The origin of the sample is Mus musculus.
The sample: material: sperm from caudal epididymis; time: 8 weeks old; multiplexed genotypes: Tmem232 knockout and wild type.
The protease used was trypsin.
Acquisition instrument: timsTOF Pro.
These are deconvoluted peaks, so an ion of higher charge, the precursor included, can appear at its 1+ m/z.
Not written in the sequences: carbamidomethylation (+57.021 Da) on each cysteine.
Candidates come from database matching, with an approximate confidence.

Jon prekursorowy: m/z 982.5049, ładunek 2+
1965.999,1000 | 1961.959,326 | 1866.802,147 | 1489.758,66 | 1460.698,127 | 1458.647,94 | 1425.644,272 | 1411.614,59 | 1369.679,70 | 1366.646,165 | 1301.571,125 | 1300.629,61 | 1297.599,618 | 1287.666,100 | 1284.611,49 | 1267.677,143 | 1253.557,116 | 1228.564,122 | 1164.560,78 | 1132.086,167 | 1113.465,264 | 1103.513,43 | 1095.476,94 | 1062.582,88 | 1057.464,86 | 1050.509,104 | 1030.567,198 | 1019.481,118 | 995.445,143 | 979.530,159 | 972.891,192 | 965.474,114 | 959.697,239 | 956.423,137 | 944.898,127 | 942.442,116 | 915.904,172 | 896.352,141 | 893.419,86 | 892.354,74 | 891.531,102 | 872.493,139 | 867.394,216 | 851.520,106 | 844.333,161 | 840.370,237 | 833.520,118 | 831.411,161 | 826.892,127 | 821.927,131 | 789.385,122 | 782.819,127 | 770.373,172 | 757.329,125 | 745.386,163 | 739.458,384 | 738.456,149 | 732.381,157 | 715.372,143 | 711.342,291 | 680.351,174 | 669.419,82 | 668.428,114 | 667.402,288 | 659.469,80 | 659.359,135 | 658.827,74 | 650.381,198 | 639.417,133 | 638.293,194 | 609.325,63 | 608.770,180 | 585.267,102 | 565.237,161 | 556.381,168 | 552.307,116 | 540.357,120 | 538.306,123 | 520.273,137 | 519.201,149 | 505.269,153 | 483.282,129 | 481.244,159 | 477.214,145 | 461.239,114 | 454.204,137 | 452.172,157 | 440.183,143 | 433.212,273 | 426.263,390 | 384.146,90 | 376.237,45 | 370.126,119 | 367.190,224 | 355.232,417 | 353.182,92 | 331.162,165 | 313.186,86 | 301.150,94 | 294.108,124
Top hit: LQLALQALGSEEETNYGK - very strong
Formula: C85H138N22O31 | Theoretical neutral mass: 1962.9898 Da | Explained intensity: 25% | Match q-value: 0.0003 | Protein match: Liprin-beta-1 (Ppfibp1, Q8C8U0) | Measured neutral mass: 1962.995 Da | Order taken from the database: L1-L3, G9-E11, E13-T14, N15-K18
Fragment matches:
- y12, 1297.599
- b3, 355.232
- b4, 426.263
- y6, 711.342
- b6, 667.402
- y13, 1425.644
- y10, 1113.465
- y7, 840.370
- b6-NH3, 650.381
- y4, 481.244
- b7, 738.456
- a6, 639.417
- b8-H2O, 833.520
- b8, 851.520
- b9-NH3, 891.531
- y10-H2O, 1095.476
- internal-QLA, 313.186